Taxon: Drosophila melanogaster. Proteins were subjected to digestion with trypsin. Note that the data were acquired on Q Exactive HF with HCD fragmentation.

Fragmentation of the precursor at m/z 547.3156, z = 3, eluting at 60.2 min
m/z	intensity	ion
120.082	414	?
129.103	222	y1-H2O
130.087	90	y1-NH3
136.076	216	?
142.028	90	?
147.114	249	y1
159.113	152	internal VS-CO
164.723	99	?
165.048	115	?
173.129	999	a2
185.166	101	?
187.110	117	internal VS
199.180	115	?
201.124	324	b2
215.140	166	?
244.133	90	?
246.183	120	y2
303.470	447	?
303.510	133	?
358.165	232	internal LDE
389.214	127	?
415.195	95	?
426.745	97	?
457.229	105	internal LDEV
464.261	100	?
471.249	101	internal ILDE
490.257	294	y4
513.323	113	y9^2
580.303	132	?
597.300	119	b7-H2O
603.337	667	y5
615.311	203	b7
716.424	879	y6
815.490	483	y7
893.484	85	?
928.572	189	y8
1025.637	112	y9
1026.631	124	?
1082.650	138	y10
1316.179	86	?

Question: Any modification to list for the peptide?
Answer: No, none.

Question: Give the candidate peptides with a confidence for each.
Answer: {"TVSGVNGPLVILDEVK": 0.99}

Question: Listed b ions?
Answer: b2 and b7.

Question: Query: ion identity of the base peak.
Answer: The peak at m/z 173.129 is assigned to a2, which represents the first 2 residues (TV), charge 1+, minus CO.

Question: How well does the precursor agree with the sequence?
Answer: The deviation from the calculated m/z of 547.3137 is +3.5 ppm.

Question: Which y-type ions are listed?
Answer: y1, y2, y4, y5, y6, y7, y8, y9 and y10.